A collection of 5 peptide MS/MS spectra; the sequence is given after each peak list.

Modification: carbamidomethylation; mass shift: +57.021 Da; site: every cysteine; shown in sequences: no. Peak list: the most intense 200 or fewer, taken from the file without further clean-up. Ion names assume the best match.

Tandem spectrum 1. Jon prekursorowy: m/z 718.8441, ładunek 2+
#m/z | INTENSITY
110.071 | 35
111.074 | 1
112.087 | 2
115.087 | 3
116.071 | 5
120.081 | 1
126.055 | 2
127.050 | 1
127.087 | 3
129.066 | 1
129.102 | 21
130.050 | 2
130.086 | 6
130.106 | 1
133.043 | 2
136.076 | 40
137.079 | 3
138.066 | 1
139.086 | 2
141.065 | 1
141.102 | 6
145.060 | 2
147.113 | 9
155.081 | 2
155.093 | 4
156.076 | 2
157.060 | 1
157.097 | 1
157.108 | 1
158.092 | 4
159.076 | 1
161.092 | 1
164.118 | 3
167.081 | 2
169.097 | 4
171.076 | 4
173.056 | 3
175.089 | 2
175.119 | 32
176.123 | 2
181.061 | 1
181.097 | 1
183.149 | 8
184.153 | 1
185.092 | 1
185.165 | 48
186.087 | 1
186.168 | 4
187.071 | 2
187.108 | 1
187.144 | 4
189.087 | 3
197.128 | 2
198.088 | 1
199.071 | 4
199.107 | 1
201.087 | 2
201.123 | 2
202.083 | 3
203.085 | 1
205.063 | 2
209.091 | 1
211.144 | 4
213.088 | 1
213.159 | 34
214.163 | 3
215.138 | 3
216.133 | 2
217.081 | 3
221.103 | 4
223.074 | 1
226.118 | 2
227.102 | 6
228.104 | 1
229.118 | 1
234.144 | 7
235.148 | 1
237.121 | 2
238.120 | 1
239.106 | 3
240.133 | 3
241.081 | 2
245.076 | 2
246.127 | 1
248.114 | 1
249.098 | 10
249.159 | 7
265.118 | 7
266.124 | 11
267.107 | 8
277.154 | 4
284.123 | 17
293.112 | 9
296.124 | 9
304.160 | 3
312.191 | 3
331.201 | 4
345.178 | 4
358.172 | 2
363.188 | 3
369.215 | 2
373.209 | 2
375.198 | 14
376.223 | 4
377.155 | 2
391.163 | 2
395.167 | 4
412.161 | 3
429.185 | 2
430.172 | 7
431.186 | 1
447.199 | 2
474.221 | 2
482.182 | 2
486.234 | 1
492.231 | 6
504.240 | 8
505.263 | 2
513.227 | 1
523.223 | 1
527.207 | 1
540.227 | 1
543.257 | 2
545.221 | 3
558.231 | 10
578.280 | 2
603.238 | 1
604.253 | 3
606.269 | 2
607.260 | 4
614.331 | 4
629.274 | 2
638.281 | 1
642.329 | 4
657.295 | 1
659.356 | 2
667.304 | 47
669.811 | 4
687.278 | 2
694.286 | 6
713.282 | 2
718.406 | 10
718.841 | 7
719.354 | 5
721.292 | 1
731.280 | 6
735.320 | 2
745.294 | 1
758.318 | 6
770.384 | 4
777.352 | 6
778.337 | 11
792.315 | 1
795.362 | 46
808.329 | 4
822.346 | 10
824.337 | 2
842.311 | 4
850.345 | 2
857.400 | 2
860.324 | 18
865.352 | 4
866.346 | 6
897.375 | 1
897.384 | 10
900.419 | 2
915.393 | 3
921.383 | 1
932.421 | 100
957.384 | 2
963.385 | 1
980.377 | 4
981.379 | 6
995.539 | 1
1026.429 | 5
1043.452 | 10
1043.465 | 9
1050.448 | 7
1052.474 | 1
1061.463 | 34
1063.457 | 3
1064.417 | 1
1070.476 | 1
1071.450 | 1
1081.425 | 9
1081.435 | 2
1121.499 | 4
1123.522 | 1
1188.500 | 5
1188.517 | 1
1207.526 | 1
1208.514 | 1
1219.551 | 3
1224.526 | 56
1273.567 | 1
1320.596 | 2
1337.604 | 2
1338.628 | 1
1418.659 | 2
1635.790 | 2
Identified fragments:
175.12: y1
304.16: y2
375.20: y3
504.24: y4
667.30: y5
795.36: y6
932.42: y7
1061.46: y8
1224.53: y9
1337.60: y10
213.16: b2
376.22: b3
505.26: b4
642.33: b5
770.38: b6
157.11: y1-H2O
158.09: y1-NH3
358.17: y3-NH3
486.23: y4-H2O
777.35: y6-H2O
778.34: y6-NH3
915.39: y7-NH3
1043.45: y8-H2O
604.25: y9-NH3^2
185.17: a2
614.33: a5
718.84: p^2
201.09: int. EA
249.10: int. EH-H2O
249.16: int. LY-CO
265.12: int. YE-CO
266.12: int. HQ
267.11: int. EH
277.15: int. LY
293.11: int. YE
377.16: int. EHQ-H2O
395.17: int. EHQ
412.16: int. YEH-H2O
429.19: int. HQY
430.17: int. YEH
543.26: int. LYEH
558.23: int. YEHQ
110.07: H immonium
112.09: R-NH3 immonium
136.08: Y immonium
111.07: H immonium isotope
137.08: Y immonium isotope
176.12: y1 isotope
186.17: a2 isotope
214.16: b2 isotope
Best candidate: VLYEHQYEAER - 99%
Formula: C64H93N17O21
Monoisotopic mass: 1435.6732 Da
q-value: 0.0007

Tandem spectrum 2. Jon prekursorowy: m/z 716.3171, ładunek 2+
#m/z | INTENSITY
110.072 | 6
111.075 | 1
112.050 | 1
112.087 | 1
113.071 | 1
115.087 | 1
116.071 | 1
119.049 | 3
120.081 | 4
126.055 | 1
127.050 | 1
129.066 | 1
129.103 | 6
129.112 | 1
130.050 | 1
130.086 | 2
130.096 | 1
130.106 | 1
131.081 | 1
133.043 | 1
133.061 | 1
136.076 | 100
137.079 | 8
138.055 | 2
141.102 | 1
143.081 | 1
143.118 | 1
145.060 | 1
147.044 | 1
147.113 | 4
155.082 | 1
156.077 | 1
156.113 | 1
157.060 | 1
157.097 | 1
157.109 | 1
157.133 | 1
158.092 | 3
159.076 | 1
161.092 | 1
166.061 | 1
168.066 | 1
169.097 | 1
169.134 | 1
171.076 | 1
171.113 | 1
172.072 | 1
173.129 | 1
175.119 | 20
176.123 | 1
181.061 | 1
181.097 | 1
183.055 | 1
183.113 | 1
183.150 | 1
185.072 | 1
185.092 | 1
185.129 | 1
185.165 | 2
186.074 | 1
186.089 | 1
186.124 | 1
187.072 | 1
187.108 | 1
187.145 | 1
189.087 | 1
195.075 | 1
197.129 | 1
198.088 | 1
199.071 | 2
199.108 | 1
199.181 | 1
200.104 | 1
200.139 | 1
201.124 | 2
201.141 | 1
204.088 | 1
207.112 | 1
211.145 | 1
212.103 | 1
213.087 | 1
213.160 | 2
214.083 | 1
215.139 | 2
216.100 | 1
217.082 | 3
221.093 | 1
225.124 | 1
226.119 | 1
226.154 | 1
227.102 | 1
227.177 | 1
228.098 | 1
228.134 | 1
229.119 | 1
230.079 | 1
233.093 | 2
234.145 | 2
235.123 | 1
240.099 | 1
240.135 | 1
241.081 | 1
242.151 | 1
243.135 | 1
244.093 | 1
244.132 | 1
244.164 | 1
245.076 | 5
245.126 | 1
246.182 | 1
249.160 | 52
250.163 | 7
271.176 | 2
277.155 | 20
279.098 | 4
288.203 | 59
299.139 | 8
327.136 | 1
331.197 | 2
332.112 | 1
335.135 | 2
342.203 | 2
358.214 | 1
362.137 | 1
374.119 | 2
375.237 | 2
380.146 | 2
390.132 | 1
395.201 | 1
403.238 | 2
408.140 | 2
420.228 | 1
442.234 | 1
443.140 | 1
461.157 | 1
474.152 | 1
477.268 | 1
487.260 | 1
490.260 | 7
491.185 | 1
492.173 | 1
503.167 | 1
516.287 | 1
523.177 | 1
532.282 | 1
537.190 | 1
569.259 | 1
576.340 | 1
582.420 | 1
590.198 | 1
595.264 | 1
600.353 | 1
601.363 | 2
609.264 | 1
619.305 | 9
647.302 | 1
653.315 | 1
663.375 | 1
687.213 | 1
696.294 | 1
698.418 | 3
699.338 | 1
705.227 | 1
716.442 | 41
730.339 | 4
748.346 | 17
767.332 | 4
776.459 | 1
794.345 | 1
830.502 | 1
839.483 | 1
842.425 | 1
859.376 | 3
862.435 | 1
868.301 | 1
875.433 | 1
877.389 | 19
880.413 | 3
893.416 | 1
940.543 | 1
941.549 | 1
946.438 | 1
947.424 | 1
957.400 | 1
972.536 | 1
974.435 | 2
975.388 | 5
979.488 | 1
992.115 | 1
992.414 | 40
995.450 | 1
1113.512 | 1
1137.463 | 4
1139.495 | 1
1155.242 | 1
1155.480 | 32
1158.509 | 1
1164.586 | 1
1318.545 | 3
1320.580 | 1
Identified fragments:
175.12: y1
288.20: y2
490.26: y4
619.31: y5
748.35: y6
877.39: y7
992.41: y8
1155.48: y9
1318.55: y10
277.16: b2
157.11: y1-H2O
158.09: y1-NH3
271.18: y2-NH3
730.34: y6-H2O
859.38: y7-H2O
975.39: y8-NH3
1137.46: y9-H2O
249.16: a2
189.09: int. ES-CO
199.07: int. ES-H2O
201.12: int. DI-CO
217.08: int. ES
229.12: int. DI
245.08: int. N[+0.9840]E
279.10: int. YN[+0.9840]
299.14: int. YY-CO
327.14: int. YY
374.12: int. N[+0.9840]EE
390.13: int. YN[+0.9840]E-H2O
408.14: int. YN[+0.9840]E
112.09: R-NH3 immonium
129.11: R immonium
136.08: Y immonium
137.08: Y immonium isotope
176.12: y1 isotope
250.16: a2 isotope
Best candidate: LYYN[+0.9840]EEESDIR - 99%
Formula: C62H90N14O25
Monoisotopic mass: 1430.6202 Da
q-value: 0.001

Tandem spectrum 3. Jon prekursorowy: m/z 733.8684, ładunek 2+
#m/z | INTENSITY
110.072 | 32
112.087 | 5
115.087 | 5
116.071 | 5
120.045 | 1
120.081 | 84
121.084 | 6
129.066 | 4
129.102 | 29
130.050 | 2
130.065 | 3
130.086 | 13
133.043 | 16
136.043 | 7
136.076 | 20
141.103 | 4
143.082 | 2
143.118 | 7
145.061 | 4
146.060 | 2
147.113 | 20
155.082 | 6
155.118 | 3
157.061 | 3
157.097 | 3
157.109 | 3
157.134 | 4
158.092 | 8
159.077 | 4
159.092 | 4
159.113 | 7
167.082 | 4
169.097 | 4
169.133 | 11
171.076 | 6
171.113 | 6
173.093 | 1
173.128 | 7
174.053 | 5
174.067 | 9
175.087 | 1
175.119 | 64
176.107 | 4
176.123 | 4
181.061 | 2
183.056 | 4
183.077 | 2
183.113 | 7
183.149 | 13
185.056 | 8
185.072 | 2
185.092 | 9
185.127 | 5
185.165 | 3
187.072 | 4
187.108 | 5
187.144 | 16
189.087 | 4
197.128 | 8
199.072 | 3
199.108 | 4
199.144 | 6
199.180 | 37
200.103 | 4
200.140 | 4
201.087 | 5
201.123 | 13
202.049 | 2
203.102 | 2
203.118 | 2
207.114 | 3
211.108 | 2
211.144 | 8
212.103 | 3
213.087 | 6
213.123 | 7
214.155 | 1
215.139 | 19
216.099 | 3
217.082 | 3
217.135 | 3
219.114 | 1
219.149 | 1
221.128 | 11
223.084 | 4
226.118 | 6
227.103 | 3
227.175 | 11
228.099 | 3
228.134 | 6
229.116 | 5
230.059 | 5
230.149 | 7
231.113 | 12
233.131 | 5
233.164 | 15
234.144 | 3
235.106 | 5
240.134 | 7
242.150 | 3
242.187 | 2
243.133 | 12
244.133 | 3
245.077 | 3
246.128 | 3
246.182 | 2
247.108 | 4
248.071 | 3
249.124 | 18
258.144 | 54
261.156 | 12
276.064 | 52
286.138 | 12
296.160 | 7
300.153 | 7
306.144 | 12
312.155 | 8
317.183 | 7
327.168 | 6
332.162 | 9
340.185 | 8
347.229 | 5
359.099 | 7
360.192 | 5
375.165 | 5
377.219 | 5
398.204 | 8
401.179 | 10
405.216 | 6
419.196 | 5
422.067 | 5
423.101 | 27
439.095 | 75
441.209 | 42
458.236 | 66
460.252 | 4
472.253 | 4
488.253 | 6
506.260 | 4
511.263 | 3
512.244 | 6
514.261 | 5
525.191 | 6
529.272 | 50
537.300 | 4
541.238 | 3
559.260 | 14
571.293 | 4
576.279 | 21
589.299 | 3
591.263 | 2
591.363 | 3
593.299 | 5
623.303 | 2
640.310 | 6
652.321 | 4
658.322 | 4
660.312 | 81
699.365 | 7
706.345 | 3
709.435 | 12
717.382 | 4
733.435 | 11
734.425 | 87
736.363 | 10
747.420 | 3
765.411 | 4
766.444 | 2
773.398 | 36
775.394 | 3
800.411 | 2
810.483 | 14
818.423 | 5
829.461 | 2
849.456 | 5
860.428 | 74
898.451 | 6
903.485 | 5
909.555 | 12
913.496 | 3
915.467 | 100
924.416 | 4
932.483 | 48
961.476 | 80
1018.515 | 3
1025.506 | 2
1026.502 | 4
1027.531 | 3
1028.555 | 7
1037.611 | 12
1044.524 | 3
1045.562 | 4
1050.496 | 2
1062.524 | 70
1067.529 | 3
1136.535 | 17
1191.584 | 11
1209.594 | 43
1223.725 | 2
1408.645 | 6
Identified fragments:
175.12: y1
458.24: y4
529.27: y5
660.31: y6
773.40: y7
860.43: y8
961.48: y9
1062.52: y10
1209.59: y11
145.06: b2
258.14: b3
405.22: b4
506.26: b5
157.11: y1-H2O
158.09: y1-NH3
441.21: y4-NH3
511.26: y5-H2O
512.24: y5-NH3
1191.58: y11-H2O
240.13: b3-H2O
488.25: b5-H2O
589.30: b6-H2O
230.15: a3
377.22: a4
141.10: int. AP-CO
143.12: int. GI-CO
155.08: int. PG
159.08: int. GE-CO
169.10: int. AP
171.08: int. TS-H2O
171.11: int. GI
173.13: int. SI-CO
183.11: int. SI-H2O
185.09: int. TT-H2O
187.07: int. GE
189.09: int. TS
201.12: int. SI
203.10: int. TT
221.13: int. FT-CO
226.12: int. APG
231.11: int. FT-H2O
249.12: int. FT
332.16: int. SIM
112.09: R-NH3 immonium
120.08: F immonium
121.08: F immonium isotope
176.12: y1 isotope
Best candidate: SGIFTTSIMAPGER - 99%
Formula: C63H103N17O21S
Monoisotopic mass: 1465.7235 Da
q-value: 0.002

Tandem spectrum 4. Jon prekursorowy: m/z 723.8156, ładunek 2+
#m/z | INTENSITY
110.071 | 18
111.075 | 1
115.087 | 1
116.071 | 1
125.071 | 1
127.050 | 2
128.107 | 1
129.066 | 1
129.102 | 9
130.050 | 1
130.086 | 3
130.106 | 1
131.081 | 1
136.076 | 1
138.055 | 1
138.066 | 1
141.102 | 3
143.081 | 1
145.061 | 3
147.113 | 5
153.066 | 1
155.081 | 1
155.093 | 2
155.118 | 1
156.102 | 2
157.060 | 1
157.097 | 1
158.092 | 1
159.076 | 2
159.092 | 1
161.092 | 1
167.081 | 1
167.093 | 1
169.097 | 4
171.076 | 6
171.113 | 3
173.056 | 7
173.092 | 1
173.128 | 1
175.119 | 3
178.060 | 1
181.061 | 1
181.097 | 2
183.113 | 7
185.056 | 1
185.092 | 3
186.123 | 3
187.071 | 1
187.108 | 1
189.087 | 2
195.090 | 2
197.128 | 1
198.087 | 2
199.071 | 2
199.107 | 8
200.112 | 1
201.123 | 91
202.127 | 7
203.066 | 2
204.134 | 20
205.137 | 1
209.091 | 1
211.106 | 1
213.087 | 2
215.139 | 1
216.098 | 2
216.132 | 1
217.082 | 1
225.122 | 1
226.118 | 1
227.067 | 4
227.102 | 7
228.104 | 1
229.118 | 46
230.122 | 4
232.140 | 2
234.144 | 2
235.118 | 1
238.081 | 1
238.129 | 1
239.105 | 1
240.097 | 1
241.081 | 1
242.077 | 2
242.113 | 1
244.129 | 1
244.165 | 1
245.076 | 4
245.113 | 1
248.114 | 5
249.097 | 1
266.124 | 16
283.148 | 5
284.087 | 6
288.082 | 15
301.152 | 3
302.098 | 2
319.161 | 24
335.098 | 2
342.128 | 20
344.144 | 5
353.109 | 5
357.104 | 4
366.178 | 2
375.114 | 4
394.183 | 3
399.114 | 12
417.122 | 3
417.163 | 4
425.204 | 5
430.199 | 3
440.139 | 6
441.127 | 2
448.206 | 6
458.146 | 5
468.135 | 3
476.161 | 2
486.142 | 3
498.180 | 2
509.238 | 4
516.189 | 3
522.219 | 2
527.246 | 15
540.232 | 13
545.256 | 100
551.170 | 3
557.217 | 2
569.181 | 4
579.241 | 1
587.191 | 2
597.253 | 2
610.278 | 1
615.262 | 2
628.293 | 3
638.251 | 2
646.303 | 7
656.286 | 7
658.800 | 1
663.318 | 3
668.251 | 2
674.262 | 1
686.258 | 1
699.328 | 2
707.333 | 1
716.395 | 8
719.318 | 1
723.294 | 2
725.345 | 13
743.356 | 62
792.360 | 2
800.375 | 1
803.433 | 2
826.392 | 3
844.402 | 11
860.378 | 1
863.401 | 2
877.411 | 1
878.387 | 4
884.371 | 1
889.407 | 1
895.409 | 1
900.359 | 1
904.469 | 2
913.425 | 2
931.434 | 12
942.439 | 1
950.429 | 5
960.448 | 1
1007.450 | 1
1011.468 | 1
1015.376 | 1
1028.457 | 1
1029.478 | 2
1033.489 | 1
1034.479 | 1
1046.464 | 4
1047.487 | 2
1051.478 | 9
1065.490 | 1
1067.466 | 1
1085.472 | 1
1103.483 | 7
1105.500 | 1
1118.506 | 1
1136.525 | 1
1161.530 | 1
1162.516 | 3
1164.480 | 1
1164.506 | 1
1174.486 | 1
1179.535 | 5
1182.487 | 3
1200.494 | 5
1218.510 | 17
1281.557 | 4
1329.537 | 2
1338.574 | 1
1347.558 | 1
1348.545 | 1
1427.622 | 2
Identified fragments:
147.11: y1
204.13: y2
319.16: y3
448.21: y4
545.26: y5
646.30: y6
743.36: y7
844.40: y8
931.43: y9
1046.46: y10
1103.48: y11
1218.51: y12
1347.56: y13
229.12: b2
344.14: b3
516.19: b5
129.10: y1-H2O
130.09: y1-NH3
186.12: y2-H2O
187.11: y2-NH3
301.15: y3-H2O
527.25: y5-H2O
628.29: y6-H2O
826.39: y8-H2O
913.43: y9-H2O
1028.46: y10-H2O
1085.47: y11-H2O
1200.49: y12-H2O
1329.54: y13-H2O
211.11: b2-H2O
498.18: b5-H2O
686.26: b7-H2O
201.12: a2
145.06: int. N[+0.9840]G-CO
161.09: int. ST-CO
171.08: int. ST-H2O
171.11: int. TP-CO
173.06: int. N[+0.9840]G
181.10: int. TP-H2O
185.06: int. DS-H2O
189.09: int. ST
199.11: int. TP
203.07: int. DS
209.09: int. PE-H2O
217.08: int. EN[+0.9840]-CO
227.07: int. EN[+0.9840]-H2O
227.10: int. PE
245.08: int. EN[+0.9840]
284.09: int. EN[+0.9840]G-H2O
288.08: int. N[+0.9840]GD
302.10: int. EN[+0.9840]G
342.13: int. PED
375.11: int. N[+0.9840]GDS
417.12: int. EN[+0.9840]GD
425.20: int. PTPE
540.23: int. PTPED
597.25: int. PTPEDG
130.11: y1-H2O isotope
200.11: int. TP isotope
202.13: a2 isotope
205.14: y2 isotope
228.10: int. PE isotope
230.12: b2 isotope
Best candidate: VEN[+0.9840]GDSTPTPEDGK - 99%
Formula: C58H91N15O28
Monoisotopic mass: 1445.6158 Da
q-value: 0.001

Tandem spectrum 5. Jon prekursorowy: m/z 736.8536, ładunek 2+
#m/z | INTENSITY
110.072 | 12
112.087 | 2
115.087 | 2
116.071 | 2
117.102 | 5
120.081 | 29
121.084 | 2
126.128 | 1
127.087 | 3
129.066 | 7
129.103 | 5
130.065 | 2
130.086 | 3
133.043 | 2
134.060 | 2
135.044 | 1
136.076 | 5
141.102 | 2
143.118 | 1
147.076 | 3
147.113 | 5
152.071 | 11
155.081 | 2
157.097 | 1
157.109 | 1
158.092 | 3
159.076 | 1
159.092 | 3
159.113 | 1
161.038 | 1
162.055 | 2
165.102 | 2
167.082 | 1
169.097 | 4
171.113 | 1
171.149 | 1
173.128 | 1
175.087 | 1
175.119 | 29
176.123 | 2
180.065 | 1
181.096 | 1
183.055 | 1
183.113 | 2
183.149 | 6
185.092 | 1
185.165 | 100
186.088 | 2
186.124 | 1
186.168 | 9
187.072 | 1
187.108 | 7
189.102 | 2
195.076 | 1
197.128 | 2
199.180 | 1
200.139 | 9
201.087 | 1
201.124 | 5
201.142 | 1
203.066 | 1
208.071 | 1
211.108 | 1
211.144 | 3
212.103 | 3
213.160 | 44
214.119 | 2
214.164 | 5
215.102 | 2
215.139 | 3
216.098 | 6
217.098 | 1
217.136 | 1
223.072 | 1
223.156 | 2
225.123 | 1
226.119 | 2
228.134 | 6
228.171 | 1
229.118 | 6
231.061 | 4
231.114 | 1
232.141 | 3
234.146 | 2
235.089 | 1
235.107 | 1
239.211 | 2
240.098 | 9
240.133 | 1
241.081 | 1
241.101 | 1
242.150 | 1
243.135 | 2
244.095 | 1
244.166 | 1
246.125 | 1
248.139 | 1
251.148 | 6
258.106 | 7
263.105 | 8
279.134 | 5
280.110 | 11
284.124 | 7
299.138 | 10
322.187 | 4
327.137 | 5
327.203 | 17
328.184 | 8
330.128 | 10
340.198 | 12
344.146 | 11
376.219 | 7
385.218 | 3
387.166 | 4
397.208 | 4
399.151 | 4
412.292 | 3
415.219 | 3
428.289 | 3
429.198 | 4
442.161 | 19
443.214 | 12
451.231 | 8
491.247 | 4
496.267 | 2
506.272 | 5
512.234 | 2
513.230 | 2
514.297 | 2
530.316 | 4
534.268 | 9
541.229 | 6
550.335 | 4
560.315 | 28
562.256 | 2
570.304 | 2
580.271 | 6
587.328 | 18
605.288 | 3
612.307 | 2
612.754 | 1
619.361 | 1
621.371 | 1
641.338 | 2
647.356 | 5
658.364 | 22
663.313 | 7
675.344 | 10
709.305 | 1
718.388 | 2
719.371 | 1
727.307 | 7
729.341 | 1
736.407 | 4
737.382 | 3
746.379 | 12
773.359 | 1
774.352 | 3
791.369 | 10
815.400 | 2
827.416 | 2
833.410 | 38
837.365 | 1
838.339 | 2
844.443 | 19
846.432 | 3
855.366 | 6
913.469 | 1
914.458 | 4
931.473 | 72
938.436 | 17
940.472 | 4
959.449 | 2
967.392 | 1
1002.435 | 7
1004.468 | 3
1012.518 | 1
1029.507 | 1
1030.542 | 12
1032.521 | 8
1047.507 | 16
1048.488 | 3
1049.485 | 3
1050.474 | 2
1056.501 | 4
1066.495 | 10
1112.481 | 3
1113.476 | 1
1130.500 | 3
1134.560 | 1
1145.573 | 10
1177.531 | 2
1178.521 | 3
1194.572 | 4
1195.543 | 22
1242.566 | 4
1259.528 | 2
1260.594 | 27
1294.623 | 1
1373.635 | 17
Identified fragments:
175.12: y1
451.23: y3
580.27: y4
727.31: y5
855.37: y6
1002.44: y7
1130.50: y8
1259.53: y9
213.16: b2
157.11: y1-H2O
158.09: y1-NH3
562.26: y4-H2O
663.31: y5-CH4SO
791.37: y6-CH4SO
838.34: y6-NH3
938.44: y7-CH4SO
1066.50: y8-CH4SO
1112.48: y8-H2O
1195.54: y9-CH4SO
185.17: a2
112.09: R-NH3 immonium
120.08: F immonium
121.08: F immonium isotope
176.12: y1 isotope
186.17: a2 isotope
214.16: b2 isotope
1113.48: y8-H2O isotope
Best candidate: LVEQFQM[+15.9949]EFER isolated at M+1 - 90%
Formula: C65H98N16O21S
Monoisotopic mass: 1470.6813 Da
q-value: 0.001

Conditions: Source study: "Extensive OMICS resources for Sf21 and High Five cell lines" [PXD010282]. Organisms in this study: Spodoptera frugiperda and Trichoplusia ni. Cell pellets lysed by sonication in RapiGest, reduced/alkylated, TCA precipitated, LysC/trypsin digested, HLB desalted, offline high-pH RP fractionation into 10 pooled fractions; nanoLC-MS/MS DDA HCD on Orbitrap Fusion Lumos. Protease: trypsin. Fragment peaks have been charge-reduced to 1+ wherever their charge could be determined.